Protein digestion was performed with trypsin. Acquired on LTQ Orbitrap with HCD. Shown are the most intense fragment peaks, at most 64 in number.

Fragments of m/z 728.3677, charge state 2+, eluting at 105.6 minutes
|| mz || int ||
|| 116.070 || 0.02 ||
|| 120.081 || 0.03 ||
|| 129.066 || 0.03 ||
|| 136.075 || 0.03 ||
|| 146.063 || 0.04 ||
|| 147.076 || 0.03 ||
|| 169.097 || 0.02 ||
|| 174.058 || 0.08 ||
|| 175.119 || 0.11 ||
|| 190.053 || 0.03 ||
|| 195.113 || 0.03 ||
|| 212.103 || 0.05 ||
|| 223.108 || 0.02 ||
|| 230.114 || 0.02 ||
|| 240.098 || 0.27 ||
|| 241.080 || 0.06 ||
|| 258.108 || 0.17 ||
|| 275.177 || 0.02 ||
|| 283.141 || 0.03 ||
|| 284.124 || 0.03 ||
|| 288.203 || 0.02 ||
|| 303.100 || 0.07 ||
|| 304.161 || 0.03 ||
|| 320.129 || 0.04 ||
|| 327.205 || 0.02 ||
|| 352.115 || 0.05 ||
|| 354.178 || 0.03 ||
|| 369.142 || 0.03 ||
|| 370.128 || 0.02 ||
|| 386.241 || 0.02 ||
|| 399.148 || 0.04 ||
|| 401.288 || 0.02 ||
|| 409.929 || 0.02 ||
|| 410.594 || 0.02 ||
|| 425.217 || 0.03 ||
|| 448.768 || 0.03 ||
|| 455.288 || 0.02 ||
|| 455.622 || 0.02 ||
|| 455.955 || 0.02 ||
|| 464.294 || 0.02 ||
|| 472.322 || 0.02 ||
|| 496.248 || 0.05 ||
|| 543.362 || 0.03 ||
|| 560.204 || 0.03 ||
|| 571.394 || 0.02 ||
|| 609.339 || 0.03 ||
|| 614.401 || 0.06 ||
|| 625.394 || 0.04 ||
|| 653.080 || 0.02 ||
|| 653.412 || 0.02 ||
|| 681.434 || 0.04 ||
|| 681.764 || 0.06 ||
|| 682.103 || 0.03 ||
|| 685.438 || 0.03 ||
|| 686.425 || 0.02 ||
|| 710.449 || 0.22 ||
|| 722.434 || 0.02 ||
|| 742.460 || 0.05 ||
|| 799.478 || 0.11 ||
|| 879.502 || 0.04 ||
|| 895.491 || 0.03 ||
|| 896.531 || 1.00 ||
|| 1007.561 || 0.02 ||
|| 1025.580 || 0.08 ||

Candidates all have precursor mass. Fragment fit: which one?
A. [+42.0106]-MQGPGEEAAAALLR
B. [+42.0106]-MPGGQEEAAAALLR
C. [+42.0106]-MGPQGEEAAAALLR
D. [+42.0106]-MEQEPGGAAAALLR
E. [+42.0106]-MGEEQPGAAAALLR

D - [+42.0106]-MEQEPGGAAAALLR. The counts of b and y ions that match are 8 for A, 8 for B, 8 for C, 15 for D and 9 for E.

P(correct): 99%
Fragment matches: 129.066 GA internal, 146.063 a1, 174.058 b1, 175.119 y1, 212.103 PGG internal, 230.114 EQ-CO internal, 240.098 EQ-H2O internal, 258.108 EQ internal, 283.141 PGGA internal, 284.124 EPG internal, 288.203 y2, 303.100 b2, 327.205 AAAL internal, 354.178 PGGAA internal, 401.288 y3, 425.217 PGGAAA internal, 448.768 y10^2, 472.322 y4, 543.362 y5, 560.204 b4, 614.401 y6, 685.438 y7, 742.460 y8, 799.478 y9, 879.502 y10-NH3, 896.531 y10, 1007.561 y11-H2O, 1025.580 y11